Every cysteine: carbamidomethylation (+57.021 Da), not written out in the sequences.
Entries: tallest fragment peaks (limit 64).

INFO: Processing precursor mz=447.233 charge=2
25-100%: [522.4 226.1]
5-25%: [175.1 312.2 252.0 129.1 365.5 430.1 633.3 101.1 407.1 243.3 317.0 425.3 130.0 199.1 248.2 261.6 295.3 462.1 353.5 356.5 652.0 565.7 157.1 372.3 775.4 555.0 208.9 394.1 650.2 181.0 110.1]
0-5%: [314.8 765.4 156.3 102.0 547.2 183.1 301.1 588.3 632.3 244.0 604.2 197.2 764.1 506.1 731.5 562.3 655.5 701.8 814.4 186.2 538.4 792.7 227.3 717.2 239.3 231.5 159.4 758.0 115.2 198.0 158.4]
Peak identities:
175.1	y1
312.2	y2
425.3	y3
522.4	y4
244.0	b2
372.3	b3
157.1	y1-H2O
633.3	y5-NH3
226.1	b2-H2O
110.1	imm H
Candidate: ENQPIHR
Estimated probability: 99%
Intensity explained: 44%; Cleavages seen: 5 of 6; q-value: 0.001; Measured neutral mass: 892.451 Da; Residues the ladder does not order: E1-N2

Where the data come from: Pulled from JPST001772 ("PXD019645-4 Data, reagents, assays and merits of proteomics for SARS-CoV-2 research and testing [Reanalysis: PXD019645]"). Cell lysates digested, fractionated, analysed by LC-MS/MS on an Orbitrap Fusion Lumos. Cleavage enzyme: trypsin. Which instrument? Orbitrap Fusion Lumos. Low-resolution MS/MS; allow 0.5 m/z on fragment masses.